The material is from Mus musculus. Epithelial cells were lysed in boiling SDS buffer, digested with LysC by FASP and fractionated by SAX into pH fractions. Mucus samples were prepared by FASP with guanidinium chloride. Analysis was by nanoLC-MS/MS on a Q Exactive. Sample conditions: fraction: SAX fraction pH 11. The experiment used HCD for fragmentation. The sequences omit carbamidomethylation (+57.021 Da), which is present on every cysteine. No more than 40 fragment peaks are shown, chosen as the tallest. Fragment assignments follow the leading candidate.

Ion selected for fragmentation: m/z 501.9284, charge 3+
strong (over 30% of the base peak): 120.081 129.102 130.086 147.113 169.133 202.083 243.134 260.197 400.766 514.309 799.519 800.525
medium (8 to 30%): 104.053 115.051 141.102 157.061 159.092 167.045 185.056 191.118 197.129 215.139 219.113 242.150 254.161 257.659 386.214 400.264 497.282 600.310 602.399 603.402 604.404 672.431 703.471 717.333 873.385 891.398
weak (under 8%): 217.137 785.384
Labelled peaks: 147.113 y1 +K, 514.309 y4 +PRN, 257.659 y4^2, 717.333 b6, 891.398 b8 +SS, 129.102 y1-H2O, 130.086 y1-NH3, 497.282 y4-NH3, 873.385 b8-H2O, 217.137 a2, 104.053 imm(M)
Peptide candidates:
1. MLRSNDSSVPRNK [90%]
PTMs: none
Error: +0.7 ppm
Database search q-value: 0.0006
Source protein: Sec1 family domain-containing protein 1 (Scfd1, Q8BRF7)
Position in protein: 570-582
Organism: Mus musculus
Measured neutral mass: 1502.763 Da
Order not fixed by the main ion series: M1-D6, P10-N12